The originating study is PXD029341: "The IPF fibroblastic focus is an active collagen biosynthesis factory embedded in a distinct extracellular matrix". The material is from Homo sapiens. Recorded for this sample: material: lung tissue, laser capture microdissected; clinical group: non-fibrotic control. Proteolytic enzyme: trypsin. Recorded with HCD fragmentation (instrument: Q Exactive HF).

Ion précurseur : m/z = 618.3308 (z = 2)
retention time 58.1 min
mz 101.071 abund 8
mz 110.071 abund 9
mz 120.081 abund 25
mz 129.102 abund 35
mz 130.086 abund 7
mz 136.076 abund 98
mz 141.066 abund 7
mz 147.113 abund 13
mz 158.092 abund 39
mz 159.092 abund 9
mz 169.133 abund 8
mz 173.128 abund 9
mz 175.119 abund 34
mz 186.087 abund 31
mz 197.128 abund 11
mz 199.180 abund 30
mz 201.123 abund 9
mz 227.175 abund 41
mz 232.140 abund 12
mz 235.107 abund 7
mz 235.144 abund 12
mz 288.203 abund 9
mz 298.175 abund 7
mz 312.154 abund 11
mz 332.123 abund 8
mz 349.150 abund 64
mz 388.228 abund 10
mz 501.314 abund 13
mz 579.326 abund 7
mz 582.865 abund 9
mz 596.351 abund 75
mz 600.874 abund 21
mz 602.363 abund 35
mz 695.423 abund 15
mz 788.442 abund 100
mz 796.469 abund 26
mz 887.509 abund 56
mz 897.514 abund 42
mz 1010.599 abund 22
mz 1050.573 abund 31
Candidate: NAYVWTLK[Formyl]GR (confidence 90%)
Modified residues: formylation on K8; Molecular formula: C57H86N16O15; Calculated mass: 1234.6459 Da; Backbone bonds with an ion: 8 of 9; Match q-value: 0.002; Species: Homo sapiens; Neutral mass: 1234.647 Da; Order taken from the database: N1-A2
Peak identities:
mz 101.071 abund 8 ?
mz 110.071 abund 9 ?
mz 120.081 abund 25 ?
mz 129.102 abund 35 ?
mz 130.086 abund 7 ?
mz 136.076 abund 98 imm. Y
mz 141.066 abund 7 ?
mz 147.113 abund 13 ?
mz 158.092 abund 39 a2+
mz 159.092 abund 9 imm. W
mz 169.133 abund 8 ?
mz 173.128 abund 9 ?
mz 175.119 abund 34 y1+
mz 186.087 abund 31 b2+
mz 197.128 abund 11 ?
mz 199.180 abund 30 ?
mz 201.123 abund 9 ?
mz 227.175 abund 41 ?
mz 232.140 abund 12 y2+
mz 235.107 abund 7 AY internal
mz 235.144 abund 12 ?
mz 288.203 abund 9 ?
mz 298.175 abund 7 ?
mz 312.154 abund 11 ?
mz 332.123 abund 8 b3-NH3+
mz 349.150 abund 64 b3+
mz 388.228 abund 10 y3+
mz 501.314 abund 13 y4+
mz 579.326 abund 7 ?
mz 582.865 abund 9 ?
mz 596.351 abund 75 ?
mz 600.874 abund 21 ?
mz 602.363 abund 35 y5+
mz 695.423 abund 15 ?
mz 788.442 abund 100 y6+
mz 796.469 abund 26 ?
mz 887.509 abund 56 y7+
mz 897.514 abund 42 ?
mz 1010.599 abund 22 ?
mz 1050.573 abund 31 y8+